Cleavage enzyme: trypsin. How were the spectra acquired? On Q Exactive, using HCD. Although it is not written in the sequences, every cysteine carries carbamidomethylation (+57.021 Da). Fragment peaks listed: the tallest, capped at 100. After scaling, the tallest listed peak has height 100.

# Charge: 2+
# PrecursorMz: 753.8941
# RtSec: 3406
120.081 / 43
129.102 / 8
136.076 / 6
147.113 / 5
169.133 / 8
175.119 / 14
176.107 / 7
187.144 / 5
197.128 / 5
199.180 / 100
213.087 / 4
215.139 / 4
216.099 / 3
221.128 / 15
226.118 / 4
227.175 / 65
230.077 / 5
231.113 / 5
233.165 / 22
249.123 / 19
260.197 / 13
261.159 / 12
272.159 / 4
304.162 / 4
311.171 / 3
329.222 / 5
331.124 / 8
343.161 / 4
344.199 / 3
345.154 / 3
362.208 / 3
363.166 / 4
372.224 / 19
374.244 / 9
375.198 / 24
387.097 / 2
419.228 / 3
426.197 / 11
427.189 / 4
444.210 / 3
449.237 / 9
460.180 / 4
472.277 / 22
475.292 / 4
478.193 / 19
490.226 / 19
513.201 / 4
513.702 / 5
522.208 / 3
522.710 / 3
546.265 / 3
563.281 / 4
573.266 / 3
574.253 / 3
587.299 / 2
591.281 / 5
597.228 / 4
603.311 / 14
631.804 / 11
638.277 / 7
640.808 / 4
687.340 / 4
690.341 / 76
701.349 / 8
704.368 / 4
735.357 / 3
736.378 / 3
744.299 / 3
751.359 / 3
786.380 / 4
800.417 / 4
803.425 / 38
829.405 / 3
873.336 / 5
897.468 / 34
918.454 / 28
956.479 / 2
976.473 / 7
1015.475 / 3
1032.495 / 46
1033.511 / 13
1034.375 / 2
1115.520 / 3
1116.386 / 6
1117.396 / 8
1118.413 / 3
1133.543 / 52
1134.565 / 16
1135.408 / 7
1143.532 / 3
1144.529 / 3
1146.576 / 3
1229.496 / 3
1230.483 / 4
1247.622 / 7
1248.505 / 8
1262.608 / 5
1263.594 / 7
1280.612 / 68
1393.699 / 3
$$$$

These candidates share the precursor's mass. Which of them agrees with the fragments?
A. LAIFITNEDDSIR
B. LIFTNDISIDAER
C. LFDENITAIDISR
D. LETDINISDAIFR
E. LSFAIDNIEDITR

B
Matched b and y ions stand at 2 for A, 17 for B, 3 for C, 2 for D and 3 for E.

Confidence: firm, 99%
Fragment matches: imm. F = 120.08 | y1+ = 175.12 | a2+ = 199.18 | internal TN = 216.10 | internal FT-CO = 221.13 | b2+ = 227.18 | internal ND = 230.08 | internal FT-H2O = 231.11 | internal FT = 249.12 | y2+ = 304.16 | internal TND = 331.12 | internal NDI = 343.16 | internal FTN-H2O = 345.15 | internal FTN = 363.17 | b3+ = 374.24 | y3+ = 375.20 | internal TNDI = 444.21 | b4+ = 475.29 | internal FTND = 478.19 | y4+ = 490.23 | y5+ = 603.31 | y11-H2O++ = 631.80 | y11++ = 640.81 | b6-NH3+ = 687.34 | y6+ = 690.34 | b6+ = 704.37 | b7-NH3+ = 800.42 | y7+ = 803.43 | y8+ = 918.45 | y9-NH3+ = 1015.48 | y9+ = 1032.50 | y10+ = 1133.54 | y11-H2O+ = 1262.61 | y11-NH3+ = 1263.59 | y11+ = 1280.61 | y12+ = 1393.70
Looks chimeric with: FITGLFDDQVPQK (2+, m/z 754.39): y1+ = 147.11 | b2+ = 261.16 | b3+ = 362.21 | y3+ = 372.22 | b4+ = 419.23 | y7+ = 829.41 | y8+ = 976.47 | y10+ = 1146.58 | y11+ = 1247.62